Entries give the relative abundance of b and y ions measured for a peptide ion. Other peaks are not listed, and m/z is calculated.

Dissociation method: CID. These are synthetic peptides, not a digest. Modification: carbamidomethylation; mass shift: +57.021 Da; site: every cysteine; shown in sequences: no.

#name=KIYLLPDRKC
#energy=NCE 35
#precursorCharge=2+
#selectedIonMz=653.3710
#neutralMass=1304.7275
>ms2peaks
242.186=2 "b(2)+"
307.143=1 "y(2)+"
316.213=1 "b(5)++"
338.166=2 "y(5)++"
394.708=4 "y(6)++"
405.250=4 "b(3)+"
422.252=1 "b(7)++"
451.250=2 "y(7)++"
463.245=14 "y(3)+"
500.303=4 "b(8)++"
518.334=9 "b(4)+"
532.781=24 "y(8)++"
564.350=38 "b(9)++"
578.271=5 "y(4)+"
589.324=23 "y(9)++"
631.418=45 "b(5)+"
675.324=100 "y(5)+"
728.471=2 "b(6)+"
788.408=36 "y(6)+"
843.497=10 "b(7)+"
901.492=17 "y(7)+"
999.599=6 "b(8)+"
1064.556=26 "y(8)+"
1127.693=6 "b(9)+"
1177.640=7 "y(9)+"
$$$$

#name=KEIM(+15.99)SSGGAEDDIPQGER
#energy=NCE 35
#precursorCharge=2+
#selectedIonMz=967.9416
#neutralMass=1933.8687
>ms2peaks
304.162=1 "y(2)+"
361.183=4 "y(3)+"
371.229=3 "b(3)+"
439.208=1 "b(9)++"
489.242=2 "y(4)+"
518.264=2 "b(4)+"
561.243=1 "b(11)++"
565.260=1 "y(10)++"
586.294=100 "y(5)+"
593.770=1 "y(11)++"
605.296=2 "b(5)+"
622.281=1 "y(12)++"
675.298=1 "b(13)++"
692.328=3 "b(6)+"
699.378=88 "y(6)+"
709.313=1 "y(14)++"
749.350=2 "b(7)+"
806.371=2 "b(8)+"
814.405=36 "y(7)+"
816.365=2 "b(16)++"
839.373=4 "y(16)++"
877.408=5 "b(9)+"
929.432=16 "y(8)+"
1006.451=6 "b(10)+"
1058.475=15 "y(9)+"
1121.478=21 "b(11)+"
1129.512=7 "y(10)+"
1186.533=10 "y(11)+"
1236.505=46 "b(12)+"
1243.555=20 "y(12)+"
1330.587=12 "y(13)+"
1349.589=34 "b(13)+"
1417.619=16 "y(14)+"
1446.642=1 "b(14)+"
1564.654=4 "y(15)+"
1574.700=3 "b(15)+"
1631.722=1 "b(16)+"
1677.738=2 "y(16)+"
1760.764=3 "b(17)+"
1806.781=1 "y(17)+"
$$$$

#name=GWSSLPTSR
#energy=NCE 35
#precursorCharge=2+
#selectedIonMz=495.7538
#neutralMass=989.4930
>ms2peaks
175.119=2 "y(1)+"
244.108=26 "b(2)+"
262.151=1 "y(2)+"
331.140=7 "b(3)+"
363.199=1 "y(3)+"
374.203=1 "y(7)++"
418.172=4 "b(4)+"
460.251=100 "y(4)+"
467.243=6 "y(8)++"
531.256=49 "b(5)+"
573.336=10 "y(5)+"
628.309=1 "b(6)+"
660.367=17 "y(6)+"
729.357=3 "b(7)+"
747.400=54 "y(7)+"
816.389=1 "b(8)+"
933.479=1 "y(8)+"
$$$$

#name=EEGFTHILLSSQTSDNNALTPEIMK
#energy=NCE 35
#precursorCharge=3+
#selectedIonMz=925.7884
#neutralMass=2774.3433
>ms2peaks
259.092=1 "b(2)+"
260.644=1 "y(4)++"
278.153=3 "y(2)+"
309.170=1 "y(5)++"
316.114=1 "b(3)+"
351.148=1 "b(6)++"
391.237=5 "y(3)+"
407.690=1 "b(7)++"
416.236=1 "y(7)++"
463.182=1 "b(4)+"
464.232=1 "b(8)++"
508.776=1 "y(9)++"
520.280=1 "y(4)+"
564.230=1 "b(5)+"
564.290=1 "b(10)++"
565.797=1 "y(10)++"
617.333=100 "y(5)+"
623.311=1 "y(11)++"
666.827=4 "y(12)++"
671.836=3 "b(12)++"
701.289=4 "b(6)+"
717.351=6 "y(13)++"
718.380=73 "y(6)+"
722.359=10 "b(13)++"
765.875=3 "b(14)++"
781.380=4 "y(14)++"
814.373=8 "b(7)+"
823.389=4 "b(15)++"
824.896=8 "y(15)++"
831.464=45 "y(7)+"
868.412=16 "y(16)++"
880.410=10 "b(16)++"
902.502=26 "y(8)+"
927.457=1 "b(8)+"
937.432=5 "b(17)++"
972.950=39 "b(18)++"
981.496=2 "y(18)++"
1016.544=11 "y(9)+"
1029.492=38 "b(19)++"
1040.541=26 "b(9)+"
1080.016=62 "b(20)++"
1106.568=2 "y(20)++"
1127.573=10 "b(10)+"
1128.543=6 "b(21)++"
1130.587=9 "y(10)+"
1157.091=2 "y(21)++"
1193.064=9 "b(22)++"
1214.605=4 "b(11)+"
1230.626=1 "y(22)++"
1245.614=9 "y(11)+"
1259.136=1 "y(23)++"
1315.126=6 "b(24)++"
1323.658=1 "y(24)++"
1332.646=14 "y(12)+"
1342.664=5 "b(12)+"
1433.694=5 "y(13)+"
1443.711=4 "b(13)+"
1530.743=1 "b(14)+"
1561.753=1 "y(14)+"
1645.770=1 "b(15)+"
1648.785=1 "y(15)+"
1735.817=1 "y(16)+"
1759.813=1 "b(16)+"
1873.856=1 "b(17)+"
$$$$